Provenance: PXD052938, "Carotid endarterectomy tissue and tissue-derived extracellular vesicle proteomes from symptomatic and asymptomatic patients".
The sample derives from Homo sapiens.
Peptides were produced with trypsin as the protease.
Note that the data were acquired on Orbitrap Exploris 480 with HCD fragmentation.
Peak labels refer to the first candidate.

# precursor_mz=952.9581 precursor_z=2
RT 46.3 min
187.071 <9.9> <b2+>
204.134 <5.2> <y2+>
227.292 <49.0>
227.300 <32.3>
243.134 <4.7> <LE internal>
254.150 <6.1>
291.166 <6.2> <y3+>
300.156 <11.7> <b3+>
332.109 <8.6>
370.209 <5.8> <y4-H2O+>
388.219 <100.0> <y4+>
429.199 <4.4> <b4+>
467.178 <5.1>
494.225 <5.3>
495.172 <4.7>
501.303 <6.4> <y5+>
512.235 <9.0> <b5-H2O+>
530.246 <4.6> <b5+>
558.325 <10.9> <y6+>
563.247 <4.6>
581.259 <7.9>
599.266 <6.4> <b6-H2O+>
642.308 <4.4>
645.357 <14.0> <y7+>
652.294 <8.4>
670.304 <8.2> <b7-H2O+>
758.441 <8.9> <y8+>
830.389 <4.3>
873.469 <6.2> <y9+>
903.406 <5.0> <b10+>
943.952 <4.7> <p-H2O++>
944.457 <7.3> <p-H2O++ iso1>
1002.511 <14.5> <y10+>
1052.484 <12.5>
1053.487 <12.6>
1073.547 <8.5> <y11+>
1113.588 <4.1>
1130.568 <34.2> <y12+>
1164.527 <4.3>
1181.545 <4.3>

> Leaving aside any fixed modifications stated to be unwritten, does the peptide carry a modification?
The answer is no.

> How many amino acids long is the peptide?
It has 20 residues.

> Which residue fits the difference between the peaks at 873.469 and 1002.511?
Taking the difference yields 129.042, in agreement with glutamate (E), residue mass 129.043.

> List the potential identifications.
EGLETSASGAEDLSGLPSGK
ID confidence: 0.99
Alternative assignments: none

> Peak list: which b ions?
b2, b3, b4, b5 and b10.

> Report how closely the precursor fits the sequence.
m/z (calc) = 952.9578; error = +0.3 ppm.

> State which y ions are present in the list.
y2, y3, y4, y5, y6, y7, y8, y9, y10, y11 and y12.